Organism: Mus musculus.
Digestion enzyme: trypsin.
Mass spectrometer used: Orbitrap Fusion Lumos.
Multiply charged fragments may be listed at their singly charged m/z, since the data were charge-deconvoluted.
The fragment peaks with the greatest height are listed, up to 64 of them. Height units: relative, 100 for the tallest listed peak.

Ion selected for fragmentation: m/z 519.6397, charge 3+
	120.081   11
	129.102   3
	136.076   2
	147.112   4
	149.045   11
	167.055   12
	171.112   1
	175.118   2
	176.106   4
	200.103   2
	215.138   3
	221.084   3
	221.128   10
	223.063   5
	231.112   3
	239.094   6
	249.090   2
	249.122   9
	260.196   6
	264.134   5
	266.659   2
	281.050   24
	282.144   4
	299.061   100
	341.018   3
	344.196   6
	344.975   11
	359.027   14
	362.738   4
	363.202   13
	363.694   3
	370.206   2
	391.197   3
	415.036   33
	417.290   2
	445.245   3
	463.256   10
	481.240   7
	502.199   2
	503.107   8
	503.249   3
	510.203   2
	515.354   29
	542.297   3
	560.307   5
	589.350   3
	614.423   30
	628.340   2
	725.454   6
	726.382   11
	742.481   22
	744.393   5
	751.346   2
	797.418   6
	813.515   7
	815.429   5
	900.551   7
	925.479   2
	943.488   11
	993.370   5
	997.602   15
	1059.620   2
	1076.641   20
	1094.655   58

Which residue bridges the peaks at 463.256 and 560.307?
Gap 97.051: proline (P), residue mass 97.053.

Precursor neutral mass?
With 1.00728 as the proton mass, (m/z − 1.00728) × 3 = 1555.897 Da.

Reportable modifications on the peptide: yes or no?
Nope.

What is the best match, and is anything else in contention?
FTITPPSAQVVGVLK
How sure: near certain, 99%

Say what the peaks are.
y(11)+ 1094.655, y(6)+ 614.423, y(5)+ 515.354, y(7)+ 742.481, y(11)-H2O+ 1076.641, y(10)+ 997.602, F immonium 120.081, b(7)-H2O+ 726.382, b(9)+ 943.488, b(4)+ 463.256, a(2)+ 221.128, b(2)+ 249.122, y(9)+ 900.551, y(8)+ 813.515, int. PPSAQ 481.240, b(8)-H2O+ 797.418, y(2)+ 260.196, b(3)-H2O+ 344.196, y(7)-NH3+ 725.454, b(8)+ 815.429, b(7)+ 744.393, int. PPS-H2O 264.134, b(5)+ 560.307, y(1)+ 147.112, int. PPS 282.144, int. TI 215.138, b(2)-H2O+ 231.112, y(12)-H2O++ 589.350, y(1)-H2O+ 129.102, b(5)-H2O+ 542.297, b(4)-H2O+ 445.245, b(9)-H2O+ 925.479, int. AQ 200.103

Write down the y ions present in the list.
y1, y2, y5, y6, y7, y8, y9, y10 and y11.